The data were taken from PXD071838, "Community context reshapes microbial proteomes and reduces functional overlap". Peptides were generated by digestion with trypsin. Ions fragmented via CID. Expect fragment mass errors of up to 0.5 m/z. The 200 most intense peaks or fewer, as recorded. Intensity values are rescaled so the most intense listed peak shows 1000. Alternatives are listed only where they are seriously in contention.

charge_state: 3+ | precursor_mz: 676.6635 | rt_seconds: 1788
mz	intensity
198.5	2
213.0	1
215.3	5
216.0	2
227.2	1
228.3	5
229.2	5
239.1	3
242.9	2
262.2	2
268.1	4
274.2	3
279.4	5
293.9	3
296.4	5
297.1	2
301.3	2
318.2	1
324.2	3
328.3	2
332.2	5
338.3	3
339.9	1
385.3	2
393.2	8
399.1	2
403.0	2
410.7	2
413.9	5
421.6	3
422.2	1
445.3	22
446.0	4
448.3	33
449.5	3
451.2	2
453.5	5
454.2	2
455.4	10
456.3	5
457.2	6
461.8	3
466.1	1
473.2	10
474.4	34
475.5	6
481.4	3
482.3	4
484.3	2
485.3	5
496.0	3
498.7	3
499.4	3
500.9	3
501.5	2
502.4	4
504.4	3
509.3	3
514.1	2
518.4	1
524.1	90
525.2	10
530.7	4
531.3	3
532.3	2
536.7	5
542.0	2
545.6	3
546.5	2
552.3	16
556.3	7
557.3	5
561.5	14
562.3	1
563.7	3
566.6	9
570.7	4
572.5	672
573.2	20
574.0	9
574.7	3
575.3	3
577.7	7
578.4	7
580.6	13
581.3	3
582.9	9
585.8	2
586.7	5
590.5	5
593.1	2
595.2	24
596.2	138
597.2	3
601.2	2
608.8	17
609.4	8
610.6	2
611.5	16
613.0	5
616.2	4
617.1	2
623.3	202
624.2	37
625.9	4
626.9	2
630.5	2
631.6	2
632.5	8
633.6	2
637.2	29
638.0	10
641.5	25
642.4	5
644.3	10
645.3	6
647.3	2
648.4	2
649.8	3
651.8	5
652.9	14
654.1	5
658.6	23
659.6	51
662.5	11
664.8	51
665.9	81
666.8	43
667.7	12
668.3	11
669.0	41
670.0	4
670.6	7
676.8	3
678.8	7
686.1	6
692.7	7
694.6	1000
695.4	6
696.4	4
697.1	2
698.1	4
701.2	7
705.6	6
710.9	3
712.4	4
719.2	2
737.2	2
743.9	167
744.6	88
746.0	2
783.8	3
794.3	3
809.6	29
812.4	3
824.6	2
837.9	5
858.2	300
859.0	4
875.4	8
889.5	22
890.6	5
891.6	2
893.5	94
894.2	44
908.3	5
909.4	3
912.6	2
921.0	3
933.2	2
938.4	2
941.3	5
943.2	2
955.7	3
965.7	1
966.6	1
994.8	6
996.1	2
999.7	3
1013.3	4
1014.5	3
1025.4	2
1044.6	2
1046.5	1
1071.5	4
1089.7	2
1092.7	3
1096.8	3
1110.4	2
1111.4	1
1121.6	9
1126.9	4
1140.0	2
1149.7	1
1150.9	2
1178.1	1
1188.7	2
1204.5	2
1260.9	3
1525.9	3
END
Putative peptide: EIAPMVGGGGGGRPNM[Oxidation]AQAGGK (0.90)
Calculated monoisotopic mass: 2026.9677 Da
Precursor error: +0.5 ppm
Matched intensity: 72%
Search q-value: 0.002
Taxon: Butyrivibrio fibrisolvens
Residues the ladder does not order: E1-I2, G9-R13, P14-K22
Fragment annotation:
- y9(2+), 445.3
- b5-H2O, 524.1
- b5-H2O 13C, 525.2
- y19(3+), 572.5
- y20(3+), 596.2
- b6-H2O, 623.3
- b6-H2O 13C, 624.2
- y14(2+), 637.2
- b6, 641.5
- b6 13C, 642.4
- y15(2+), 665.9
- y16(2+), 694.6
- y17(2+), 743.9
- y18(2+), 809.6
- y19(2+), 858.2
- y9, 889.5
- y9 13C, 890.6
- y20(2+), 893.5